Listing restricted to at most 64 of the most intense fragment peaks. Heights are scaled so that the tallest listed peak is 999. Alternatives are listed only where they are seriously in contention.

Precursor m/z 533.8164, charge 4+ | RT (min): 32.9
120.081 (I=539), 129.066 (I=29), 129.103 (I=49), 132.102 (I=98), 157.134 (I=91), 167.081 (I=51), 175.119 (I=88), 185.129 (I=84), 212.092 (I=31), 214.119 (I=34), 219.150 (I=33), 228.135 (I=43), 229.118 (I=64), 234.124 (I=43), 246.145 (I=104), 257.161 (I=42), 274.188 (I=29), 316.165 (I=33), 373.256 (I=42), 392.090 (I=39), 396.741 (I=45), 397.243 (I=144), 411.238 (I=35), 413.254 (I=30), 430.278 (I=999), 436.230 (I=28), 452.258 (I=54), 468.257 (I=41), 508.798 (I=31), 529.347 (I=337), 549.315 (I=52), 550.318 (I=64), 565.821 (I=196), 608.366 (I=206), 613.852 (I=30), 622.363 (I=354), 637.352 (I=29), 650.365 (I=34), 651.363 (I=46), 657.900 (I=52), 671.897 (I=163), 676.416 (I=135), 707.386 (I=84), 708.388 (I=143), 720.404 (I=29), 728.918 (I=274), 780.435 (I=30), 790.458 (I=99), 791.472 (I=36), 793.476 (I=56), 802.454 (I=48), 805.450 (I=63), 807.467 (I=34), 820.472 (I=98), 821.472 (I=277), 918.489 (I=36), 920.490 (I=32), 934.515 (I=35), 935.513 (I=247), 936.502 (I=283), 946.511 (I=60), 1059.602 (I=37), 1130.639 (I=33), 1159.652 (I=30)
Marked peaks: 120.081 -> F immonium; 157.134 -> a2; 175.119 -> y1; 185.129 -> b2; 214.119 -> internal-VN; 228.135 -> internal-IGG; 257.161 -> y2-NH3; 274.188 -> y2; 373.256 -> y3; 413.254 -> y4-NH3; 430.278 -> y4; 452.258 -> b8++; 508.798 -> b9++; 529.347 -> y5; 550.318 -> y11-NH3++; 565.821 -> b11++; 613.852 -> b12-NH3++; 622.363 -> b12++; 671.897 -> b13++; 676.416 -> y6; 720.404 -> b14-NH3++; 728.918 -> b14++; 790.458 -> y7; 802.454 -> b15++; 1130.639 -> b11
Best match: ALLKNHPEIGGLVNFVGVVR, secure
PTMs: none
Elemental formula: C98H162N28O25
Monoisotopic mass: 2131.2266 Da
Protein's organism: Methanococcus maripaludis
Precursor neutral mass: 2131.236 Da
Order taken from the database: A1-L2, L3-E8
Likely also present: GAGIHITGLNL/2 at m/z 533.31, with 129.066 -> b2; 132.102 -> y1; 246.145 -> y2; 436.230 -> b5; 549.315 -> b6; 650.365 -> b7; 707.386 -> b8; 820.472 -> b9; 934.515 -> b10

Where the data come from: The study covers Nitratidesulfovibrio vulgaris str. Hildenborough and Methanococcus maripaludis S2. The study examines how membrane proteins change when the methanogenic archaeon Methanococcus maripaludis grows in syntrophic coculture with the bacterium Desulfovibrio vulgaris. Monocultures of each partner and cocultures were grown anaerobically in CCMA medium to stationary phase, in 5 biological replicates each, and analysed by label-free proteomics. Experimental condition: treatment: monoculture; material: whole cells; medium: CCMA medium, anaerobic, 37 °C; time: stationary phase. Enzyme: trypsin. Run on Orbitrap Exploris 480, fragmented with HCD.